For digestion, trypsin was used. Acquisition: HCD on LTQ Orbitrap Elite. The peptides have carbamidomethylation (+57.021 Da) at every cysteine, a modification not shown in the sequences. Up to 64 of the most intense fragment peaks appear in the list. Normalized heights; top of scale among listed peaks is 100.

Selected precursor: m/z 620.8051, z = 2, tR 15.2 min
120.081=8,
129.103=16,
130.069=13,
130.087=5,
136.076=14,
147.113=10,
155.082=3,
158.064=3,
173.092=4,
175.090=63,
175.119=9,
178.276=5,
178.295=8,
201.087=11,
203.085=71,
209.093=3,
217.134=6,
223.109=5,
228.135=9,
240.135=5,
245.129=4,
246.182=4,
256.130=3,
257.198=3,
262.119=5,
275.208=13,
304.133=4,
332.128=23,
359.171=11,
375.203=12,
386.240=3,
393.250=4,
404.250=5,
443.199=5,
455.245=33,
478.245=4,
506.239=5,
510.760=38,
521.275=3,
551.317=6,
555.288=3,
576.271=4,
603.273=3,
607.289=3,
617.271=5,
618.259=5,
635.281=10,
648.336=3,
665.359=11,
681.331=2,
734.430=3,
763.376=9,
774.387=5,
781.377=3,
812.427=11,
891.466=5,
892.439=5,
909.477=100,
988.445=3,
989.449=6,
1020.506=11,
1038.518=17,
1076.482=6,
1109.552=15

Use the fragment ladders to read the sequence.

For precursor m/z 620.8051 and charge 2+: neutral mass 1239.596 Da.

The y ions, taken from the C-terminus, build up from water plus a proton (19.018):
y1 147.113: +128.095 = K
y2 275.208: +128.095 = K
y3 404.250: +129.042 = E
y4 551.317: +147.067 = F
y5 665.359: +114.042 = N
y6 812.427: +147.068 = F
y7 909.477: +97.050 = P
y8 1038.518: +129.041 = E
y9 1109.552: +71.034 = A
Interval from the last y ion to the full peptide (MH+): 131.05 = M

b series, read from the N-terminus, beginning at a proton (1.007):
b2 203.085: +202.078 = a mass that would fit A + M, or D + S, or T + T
b3 332.128: +129.043 = E

The match is MAEPFNFEKK (calculated mass 1239.596 Da).

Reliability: very high
Ions assigned:
120.081	Imm-F
129.103	y1-18
130.087	y1-17
147.113	y1
173.092	int AE-28
175.090	a2
201.087	int AE
203.085	b2
217.134	int PF-28
245.129	int PF
257.198	y2-18
262.119	int FN
275.208	y2
304.133	a3
332.128	b3
359.171	int PFN
386.240	y3-18
404.250	y3
455.245	y7(2+)
506.239	int PFNF
510.760	y8-18(2+)
551.317	y4
555.288	y9(2+)
635.281	int PFNFE
648.336	y5-17
665.359	y5
763.376	int PFNFEK
812.427	y6
891.466	y7-18
892.439	y7-17
909.477	y7
1020.506	y8-18
1038.518	y8
1076.482	b9-18
1109.552	y9